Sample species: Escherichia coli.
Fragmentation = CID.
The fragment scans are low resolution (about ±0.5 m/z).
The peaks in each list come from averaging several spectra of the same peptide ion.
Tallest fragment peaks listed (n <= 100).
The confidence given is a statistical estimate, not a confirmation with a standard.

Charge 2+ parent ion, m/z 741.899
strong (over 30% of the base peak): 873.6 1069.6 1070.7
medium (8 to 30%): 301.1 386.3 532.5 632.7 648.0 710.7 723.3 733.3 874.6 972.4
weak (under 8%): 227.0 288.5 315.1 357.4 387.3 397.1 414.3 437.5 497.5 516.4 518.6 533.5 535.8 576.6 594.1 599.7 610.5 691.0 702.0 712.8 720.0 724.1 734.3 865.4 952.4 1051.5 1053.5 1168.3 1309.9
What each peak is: y_4 (532.5) | y_7 (873.6) | y_7++ (437.5) | y_8 (972.4) | y_9 (1069.6) | b_3 (315.1) | b_4 (414.3) | b_6 (610.5) | b_4-NH3 (397.1) | a_4 or y_3-H2O (386.3) | p-H2O++ (733.3) | y_4 13C (533.5) | y_7 13C (874.6) | y_9 13C (1070.7)
Ranking:
  ISNVPVPEDKQTR (confidence 90%)
Calculated monoisotopic mass: 1481.7838 Da
Intensity explained: 67%
Cleavages seen: 5 of 12
Protein: Uncharacterized sulfatase YdeN (ydeN, P77318)
Position in protein: 189-201
Protein's organism: Escherichia coli